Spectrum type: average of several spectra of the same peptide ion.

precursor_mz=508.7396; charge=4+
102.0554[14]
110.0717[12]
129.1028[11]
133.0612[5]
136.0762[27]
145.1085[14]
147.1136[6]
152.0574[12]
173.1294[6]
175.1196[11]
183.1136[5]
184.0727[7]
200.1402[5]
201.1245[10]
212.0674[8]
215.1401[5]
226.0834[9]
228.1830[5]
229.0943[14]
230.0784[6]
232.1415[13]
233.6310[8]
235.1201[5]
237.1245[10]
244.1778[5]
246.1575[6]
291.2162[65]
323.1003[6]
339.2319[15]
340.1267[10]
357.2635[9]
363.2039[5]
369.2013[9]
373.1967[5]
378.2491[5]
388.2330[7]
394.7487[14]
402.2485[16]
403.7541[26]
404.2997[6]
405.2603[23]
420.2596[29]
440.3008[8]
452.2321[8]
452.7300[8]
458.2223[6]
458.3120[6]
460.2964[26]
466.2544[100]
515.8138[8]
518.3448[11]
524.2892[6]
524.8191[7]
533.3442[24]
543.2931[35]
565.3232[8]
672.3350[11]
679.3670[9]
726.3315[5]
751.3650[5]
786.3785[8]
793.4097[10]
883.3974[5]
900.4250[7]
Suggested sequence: [iTRAQ4plex]-TLS[Phospho]DENNLQNNVPHGR
Estimated probability: 95%
PTMs: an iTRAQ 4-plex tag on the N-terminus and phosphorylation on S3
Molecular formula: C77[13C]3H131N27[15N]O32P
Cleavages seen: 8 of 15
Order taken from the database: L2-Q9
Identified fragments: 466.2544 y4 | 543.2931 b4-98 | 102.0554 immonium E | 145.1085 intact tag | 232.1415 y2 | 110.0717 immonium H | 175.1196 y1 | 672.3350 b5-98 | 793.4097 y7 | 369.2013 y3 | 679.3670 y6 | 452.7300 y8-17^2 | 565.3232 y5 | 233.6310 y4^2 | 786.3785 b6-98 | 900.4250 b7-98 | 246.1575 b1

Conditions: The biological material was derived from Plasmodium falciparum. Ions fragmented via HCD.